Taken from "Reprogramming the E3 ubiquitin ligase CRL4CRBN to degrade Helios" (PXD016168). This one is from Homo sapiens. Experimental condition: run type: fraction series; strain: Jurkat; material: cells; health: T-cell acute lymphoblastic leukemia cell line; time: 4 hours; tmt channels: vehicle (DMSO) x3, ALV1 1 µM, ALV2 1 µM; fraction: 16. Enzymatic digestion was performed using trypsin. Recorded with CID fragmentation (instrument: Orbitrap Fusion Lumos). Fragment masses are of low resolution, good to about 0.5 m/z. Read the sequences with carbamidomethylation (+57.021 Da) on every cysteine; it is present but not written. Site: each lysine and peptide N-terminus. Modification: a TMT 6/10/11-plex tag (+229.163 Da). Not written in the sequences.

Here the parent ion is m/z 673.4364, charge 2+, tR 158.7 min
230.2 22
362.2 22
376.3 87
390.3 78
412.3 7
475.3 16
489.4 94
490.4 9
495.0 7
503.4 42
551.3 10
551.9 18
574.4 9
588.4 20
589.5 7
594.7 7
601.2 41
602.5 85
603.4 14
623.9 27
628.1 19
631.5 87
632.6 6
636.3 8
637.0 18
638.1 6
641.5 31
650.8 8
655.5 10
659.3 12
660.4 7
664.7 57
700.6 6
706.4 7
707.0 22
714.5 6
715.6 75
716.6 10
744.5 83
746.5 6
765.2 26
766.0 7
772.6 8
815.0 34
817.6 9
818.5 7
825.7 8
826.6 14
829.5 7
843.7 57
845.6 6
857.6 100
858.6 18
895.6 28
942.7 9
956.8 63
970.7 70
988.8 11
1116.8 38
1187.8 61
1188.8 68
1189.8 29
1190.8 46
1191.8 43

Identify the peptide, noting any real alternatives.
  CLQLLLK, 0.99

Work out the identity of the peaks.
a1 362.2; y1 376.3; b1 390.3; a2 475.3; y2 489.4; y2 M+1 490.4; b2 503.4; y3 602.5; b3 631.5; b3 M+1 632.6; p-18(2+) 664.7; y4 715.6; y4 M+1 716.6; b4 744.5; y5-18 825.7; y5-17 826.6; a5 829.5; y5 843.7; b5 857.6; b5 M+1 858.6; a6 942.7; y6 956.8; b6 970.7

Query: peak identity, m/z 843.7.
m/z: 843.7 | Ion: y5 | Description: the last 5 residues (QLLLK), charge 1+

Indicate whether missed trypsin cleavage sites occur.
There are none.

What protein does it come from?
tRNA (guanosine(18)-2'-O)-methyltransferase TARBP1 (TARBP1, Q13395), residues 691 to 697.

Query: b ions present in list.
b1, b2, b3, b4, b5 and b6.